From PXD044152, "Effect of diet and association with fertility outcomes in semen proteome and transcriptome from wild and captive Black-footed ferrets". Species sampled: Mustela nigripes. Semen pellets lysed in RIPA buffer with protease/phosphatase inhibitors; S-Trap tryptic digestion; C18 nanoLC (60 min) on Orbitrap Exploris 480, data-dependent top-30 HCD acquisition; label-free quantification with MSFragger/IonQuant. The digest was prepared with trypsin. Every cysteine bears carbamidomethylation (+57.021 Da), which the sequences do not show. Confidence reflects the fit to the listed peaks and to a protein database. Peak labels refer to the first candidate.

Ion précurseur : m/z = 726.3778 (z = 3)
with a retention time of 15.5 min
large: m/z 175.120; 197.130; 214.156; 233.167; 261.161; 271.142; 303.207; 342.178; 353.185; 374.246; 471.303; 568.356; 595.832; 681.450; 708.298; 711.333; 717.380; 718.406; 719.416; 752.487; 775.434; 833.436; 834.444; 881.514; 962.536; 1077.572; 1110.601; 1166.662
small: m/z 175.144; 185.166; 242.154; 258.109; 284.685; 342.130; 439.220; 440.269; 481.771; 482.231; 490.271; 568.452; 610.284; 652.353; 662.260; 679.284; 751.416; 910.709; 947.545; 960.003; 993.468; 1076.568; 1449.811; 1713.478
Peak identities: 374.246: y3, 471.303: y4, 568.356: y5, 284.685: y5^2, 681.450: y6, 752.487: y7, 881.514: y8, 1166.662: y11, 775.434: y16^2, 242.154: b2, 960.003: y19-NH3^2, 353.185: b3-NH3, 482.231: b4-NH3, 610.284: b5-H2O, 711.333: b6-H2O, 993.468: b10-H2O, 214.156: a2, 258.109: int QE
Top candidate: QLQEETPAGGPSTEALPPARK
Confidence in the match: strong, 90%
Mods: none
Theoretical neutral mass: 2176.1124 Da
Bonds covered: 9 of 20
Source protein: NADH dehydrogenase [ubiquinone] 1 beta subcomplex subunit 9 (NDUFB9, M3XQE2)
Protein positions: 139-159
Residues whose order the peaks leave open: Q1-L2, Q3-E5, T6-G10, P11-T13, A19-K21